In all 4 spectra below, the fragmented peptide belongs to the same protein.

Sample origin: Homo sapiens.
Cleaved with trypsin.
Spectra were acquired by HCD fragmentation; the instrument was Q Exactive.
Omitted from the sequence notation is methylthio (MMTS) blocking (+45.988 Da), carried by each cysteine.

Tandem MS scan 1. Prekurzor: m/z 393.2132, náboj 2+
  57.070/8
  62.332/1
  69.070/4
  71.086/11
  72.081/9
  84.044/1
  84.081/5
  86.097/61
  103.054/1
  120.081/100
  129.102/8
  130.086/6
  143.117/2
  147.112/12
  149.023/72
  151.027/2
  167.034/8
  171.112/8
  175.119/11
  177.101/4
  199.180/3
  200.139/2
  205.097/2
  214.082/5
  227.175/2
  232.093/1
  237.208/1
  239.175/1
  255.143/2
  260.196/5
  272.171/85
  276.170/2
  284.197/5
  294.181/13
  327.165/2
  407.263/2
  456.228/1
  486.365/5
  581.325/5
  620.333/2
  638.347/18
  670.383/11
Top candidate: FGSSLFK (99%)
Ion assignments: 120.081 Imm-F; 86.097 Imm-L/I; 638.347 y6; 294.181 y2; 147.112 y1; 129.102 y1-H2O; 130.086 y1-NH3; 84.081 Imm-K-NH3; 581.325 y5; 214.082 int GSS-H2O; 177.101 a2; 205.097 b2; 407.263 y3; 620.333 y6-H2O; 276.170 y2-H2O; 232.093 int GSS

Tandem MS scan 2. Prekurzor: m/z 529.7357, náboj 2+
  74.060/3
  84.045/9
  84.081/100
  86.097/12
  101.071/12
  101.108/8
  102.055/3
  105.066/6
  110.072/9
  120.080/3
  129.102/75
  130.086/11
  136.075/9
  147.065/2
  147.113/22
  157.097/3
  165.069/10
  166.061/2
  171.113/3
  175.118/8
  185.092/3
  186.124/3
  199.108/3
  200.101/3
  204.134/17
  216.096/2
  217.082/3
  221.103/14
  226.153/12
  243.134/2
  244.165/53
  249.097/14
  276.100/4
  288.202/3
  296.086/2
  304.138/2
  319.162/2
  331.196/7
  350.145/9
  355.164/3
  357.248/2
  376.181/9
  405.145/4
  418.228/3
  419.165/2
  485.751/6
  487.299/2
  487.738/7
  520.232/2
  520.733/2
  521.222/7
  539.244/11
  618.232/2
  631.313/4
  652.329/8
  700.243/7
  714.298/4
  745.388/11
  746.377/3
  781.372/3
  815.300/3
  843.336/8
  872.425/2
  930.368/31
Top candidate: KSECFSSPK (99%)
Ion assignments: 84.081 Imm-K-NH3; 129.102 y1-H2O; 244.165 y2; 930.368 y8; 147.113 y1; 226.153 y2-H2O; 130.086 y1-NH3; 84.045 Imm-E-H2O; 843.336 y7; 101.108 a1; 331.196 y3; 521.222 parent-NH3 2+; 714.298 y6; 418.228 y4; 815.300 b7; 102.055 Imm-E; 120.080 Imm-F; 199.108 b2-NH3; 520.733 parent-H2O 2+

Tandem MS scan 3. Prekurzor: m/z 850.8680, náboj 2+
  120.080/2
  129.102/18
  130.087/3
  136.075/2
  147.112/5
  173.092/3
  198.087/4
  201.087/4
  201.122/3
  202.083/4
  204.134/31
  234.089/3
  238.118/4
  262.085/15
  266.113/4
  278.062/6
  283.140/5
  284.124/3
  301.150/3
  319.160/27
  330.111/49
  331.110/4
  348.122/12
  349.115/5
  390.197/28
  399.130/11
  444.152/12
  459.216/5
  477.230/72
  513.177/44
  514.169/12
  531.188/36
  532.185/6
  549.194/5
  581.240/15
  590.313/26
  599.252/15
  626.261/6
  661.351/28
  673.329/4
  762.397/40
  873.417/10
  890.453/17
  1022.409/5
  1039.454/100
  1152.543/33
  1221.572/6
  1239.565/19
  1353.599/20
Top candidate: EAM(ox)NSICQTALSADGK (99%)
Ion assignments: 1039.454 y10; 477.230 y5; 330.111 b3-H2O; 762.397 y8; 531.188 b5-H2O; 1152.543 y11; 204.134 y2; 661.351 y7; 390.197 y4; 319.160 y3; 590.313 y6; 1353.599 y13; 1239.565 y12; 129.102 y1-H2O; 890.453 y9; 262.085 int M(ox)N; 348.122 b3; 444.152 b4-H2O; 873.417 y9-NH3; 1221.572 y12-H2O; 278.062 int CQ; 349.115 int M(ox)NS; 147.112 y1; 549.194 b5; 459.216 y5-H2O; 201.087 b2; 202.083 int NS; 234.089 int M(ox)N-CO; 301.150 y3-H2O; 284.124 b3-CH4SO; 201.122 int SI; 173.092 a2; 130.087 y1-NH3

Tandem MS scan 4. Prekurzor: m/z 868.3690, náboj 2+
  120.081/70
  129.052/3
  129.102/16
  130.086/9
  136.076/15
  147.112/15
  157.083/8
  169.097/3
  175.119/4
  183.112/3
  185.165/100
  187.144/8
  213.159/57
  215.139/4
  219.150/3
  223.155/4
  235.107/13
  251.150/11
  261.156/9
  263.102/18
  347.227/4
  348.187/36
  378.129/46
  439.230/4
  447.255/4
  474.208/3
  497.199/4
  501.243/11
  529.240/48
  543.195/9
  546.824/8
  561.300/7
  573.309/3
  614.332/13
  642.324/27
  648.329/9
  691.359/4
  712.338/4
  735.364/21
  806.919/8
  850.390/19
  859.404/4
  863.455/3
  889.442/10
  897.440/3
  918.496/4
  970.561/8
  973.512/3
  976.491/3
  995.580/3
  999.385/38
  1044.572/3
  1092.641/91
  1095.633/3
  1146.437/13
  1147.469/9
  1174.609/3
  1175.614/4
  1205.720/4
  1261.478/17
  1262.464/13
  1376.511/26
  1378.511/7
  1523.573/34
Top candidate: LVFDDFCDSSNVSNK (99%)
Ion assignments: 185.165 a2; 120.081 Imm-F; 213.159 b2; 378.129 int FDD; 999.385 y9; 348.187 y3; 1523.573 y13; 1376.511 y12; 735.364 y7; 850.390 y8; 263.102 int FD; 1261.478 y11; 129.102 y1-H2O; 147.112 y1; 235.107 int FD-CO; 130.086 y1-NH3; 261.156 y2; 648.329 y6; 561.300 y5; 447.255 y4

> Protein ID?
ORC ubiquitin ligase 1 (OBI1, Q5W0B1).

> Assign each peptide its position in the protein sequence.
EAMNSICQTALSADGK (265-280), LVFDDFCDSSNVSNK (426-440), KSECFSSPK (455-463), FGSSLFK (668-674).

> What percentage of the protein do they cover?
Covered residues: 47/726 (6%).